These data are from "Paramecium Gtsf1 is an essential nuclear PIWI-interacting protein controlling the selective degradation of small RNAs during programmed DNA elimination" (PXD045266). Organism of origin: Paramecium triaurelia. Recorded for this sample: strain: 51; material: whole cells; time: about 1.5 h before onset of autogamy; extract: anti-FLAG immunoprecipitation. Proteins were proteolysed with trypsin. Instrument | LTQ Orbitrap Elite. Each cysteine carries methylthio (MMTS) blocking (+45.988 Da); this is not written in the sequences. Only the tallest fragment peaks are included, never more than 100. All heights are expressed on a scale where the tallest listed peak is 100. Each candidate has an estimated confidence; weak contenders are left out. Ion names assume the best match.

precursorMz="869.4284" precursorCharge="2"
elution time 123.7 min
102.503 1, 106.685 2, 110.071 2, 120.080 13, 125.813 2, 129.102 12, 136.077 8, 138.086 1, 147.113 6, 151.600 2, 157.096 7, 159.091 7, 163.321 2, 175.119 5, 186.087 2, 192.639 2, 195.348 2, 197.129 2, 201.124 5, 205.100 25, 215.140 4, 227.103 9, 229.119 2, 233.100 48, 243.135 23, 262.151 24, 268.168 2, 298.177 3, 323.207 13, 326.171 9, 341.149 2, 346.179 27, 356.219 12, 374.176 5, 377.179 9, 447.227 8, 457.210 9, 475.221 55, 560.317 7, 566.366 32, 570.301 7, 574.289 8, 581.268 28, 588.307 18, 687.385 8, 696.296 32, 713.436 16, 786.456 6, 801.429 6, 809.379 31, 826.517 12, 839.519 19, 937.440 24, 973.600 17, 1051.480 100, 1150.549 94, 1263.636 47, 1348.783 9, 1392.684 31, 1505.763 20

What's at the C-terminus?
It is arginine (R).

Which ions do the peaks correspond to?
m/z 175.119: y1 +R
m/z 262.151: y2 +S
m/z 377.179: y3 +D
m/z 581.268: y5 +GF
m/z 696.296: y6 +D
m/z 809.379: y7 +L
m/z 937.440: y8 +Q
m/z 1051.480: y9 +N
m/z 1150.549: y10 +V
m/z 1263.636: y11 +I
m/z 1392.684: y12 +E
m/z 1505.763: y13 +L
m/z 233.100: b2 +TM
m/z 346.179: b3 +L
m/z 475.221: b4 +E
m/z 588.307: b5 +I
m/z 687.385: b6 +V
m/z 457.210: b4-H2O
m/z 570.301: b5-H2O
m/z 205.100: a2
m/z 447.227: a4
m/z 201.124: internal LD-CO
m/z 215.140: internal LE-CO
m/z 229.119: internal LD
m/z 243.135: internal LE
m/z 356.219: internal LEI
m/z 374.176: internal MLE
m/z 120.080: F immonium

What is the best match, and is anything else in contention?
TMLEIVNQLDGFDSR [99%]